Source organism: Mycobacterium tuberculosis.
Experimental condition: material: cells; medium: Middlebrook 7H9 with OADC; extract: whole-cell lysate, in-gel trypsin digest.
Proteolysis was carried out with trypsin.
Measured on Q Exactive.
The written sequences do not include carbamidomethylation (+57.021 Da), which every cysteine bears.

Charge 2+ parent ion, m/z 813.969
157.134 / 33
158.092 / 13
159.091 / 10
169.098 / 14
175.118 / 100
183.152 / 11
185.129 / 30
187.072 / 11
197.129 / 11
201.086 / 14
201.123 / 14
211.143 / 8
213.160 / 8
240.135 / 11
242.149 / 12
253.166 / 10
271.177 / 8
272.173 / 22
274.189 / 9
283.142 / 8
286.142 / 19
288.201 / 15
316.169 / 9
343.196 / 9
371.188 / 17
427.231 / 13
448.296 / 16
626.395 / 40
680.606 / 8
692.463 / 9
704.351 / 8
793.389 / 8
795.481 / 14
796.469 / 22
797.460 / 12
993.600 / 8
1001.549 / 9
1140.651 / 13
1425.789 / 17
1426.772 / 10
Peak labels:
ion	m/z
y1	175.118
y2	288.201
y6	626.395
y8²⁺	448.296
b2	185.129
b3	242.149
b4	371.188
b9	1001.549
y1-NH3	158.092
y2-NH3	271.177
y9-NH3	993.600
y10-NH3	1140.651
y13-NH3	1425.789
a2	157.134
a4	343.196
int. GE	187.072
Putative peptide: AIGEVFDLRPGAIIR, probability 99%
Formula: C74H123N21O20
Calculated monoisotopic mass: 1625.9253 Da
From protein: S-adenosylmethionine synthase (metK, P9WGV1)
Residues: 349-363
Species: Mycobacterium tuberculosis
Neutral mass: 1625.923 Da
Residues whose order the peaks leave open: A1-I2, V5-D7, L8-R9, P10-I13